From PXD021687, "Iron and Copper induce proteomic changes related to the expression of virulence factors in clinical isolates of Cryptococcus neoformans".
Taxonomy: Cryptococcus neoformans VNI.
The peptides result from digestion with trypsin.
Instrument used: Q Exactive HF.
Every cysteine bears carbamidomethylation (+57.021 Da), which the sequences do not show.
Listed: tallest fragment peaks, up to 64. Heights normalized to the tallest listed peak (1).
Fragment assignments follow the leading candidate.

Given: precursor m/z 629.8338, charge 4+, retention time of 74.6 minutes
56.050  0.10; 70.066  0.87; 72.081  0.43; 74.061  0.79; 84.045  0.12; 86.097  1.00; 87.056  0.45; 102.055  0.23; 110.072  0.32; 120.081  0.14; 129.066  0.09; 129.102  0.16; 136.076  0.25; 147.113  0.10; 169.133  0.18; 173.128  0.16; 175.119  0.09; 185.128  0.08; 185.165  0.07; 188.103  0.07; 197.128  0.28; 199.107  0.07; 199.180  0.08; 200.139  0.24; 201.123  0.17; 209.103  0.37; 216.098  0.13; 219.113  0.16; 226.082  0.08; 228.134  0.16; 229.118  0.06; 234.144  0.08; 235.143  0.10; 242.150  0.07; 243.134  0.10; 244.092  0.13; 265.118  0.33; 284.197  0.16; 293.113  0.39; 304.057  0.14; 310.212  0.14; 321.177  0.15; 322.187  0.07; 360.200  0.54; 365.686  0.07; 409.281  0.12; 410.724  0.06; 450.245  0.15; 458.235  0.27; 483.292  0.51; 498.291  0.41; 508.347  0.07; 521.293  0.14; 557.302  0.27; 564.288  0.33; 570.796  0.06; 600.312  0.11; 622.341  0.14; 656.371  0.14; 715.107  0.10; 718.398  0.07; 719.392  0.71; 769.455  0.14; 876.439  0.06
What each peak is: 147.11 (y1 +K), 74.06 (y1++), 234.14 (y2 +S), 321.18 (y3 +S), 521.29 (y5 +SI), 622.34 (y6 +T), 719.39 (y7 +P), 360.20 (y7++), 410.72 (y8++ +T), 209.10 (b2 +HA), 322.19 (b3 +I), 450.25 (b4 +Q), 564.29 (b5 +N), 570.80 (b11++), 129.10 (y1-H2O), 365.69 (b7-H2O++), 718.40 (b14-H2O++), 173.13 (int. LS-CO), 185.13 (int. AI), 188.10 (int. NT-CO), 199.11 (int. TP), 201.12 (int. LS), 216.10 (int. NT), 226.08 (int. EN-H2O), 242.15 (int. IQ), 243.13 (int. LE), 244.09 (int. EN), 70.07 (imm P), 84.05 (imm E-H2O), 86.10 (imm L/I), 87.06 (imm N), 102.06 (imm E), 110.07 (imm H)
Best candidate: HAIQNPSAALHLSLENTPTSISSK
Reliability: very strong
Mods: none
Elemental formula: C108H178N32O37
Error: +1.2 ppm
Cleavages seen: 12 of 23
Protein's organism: Cryptococcus neoformans
Observed mass: 2515.306 Da
Order taken from the database: H1-A2, P6-H11, L12-N16, S20-I21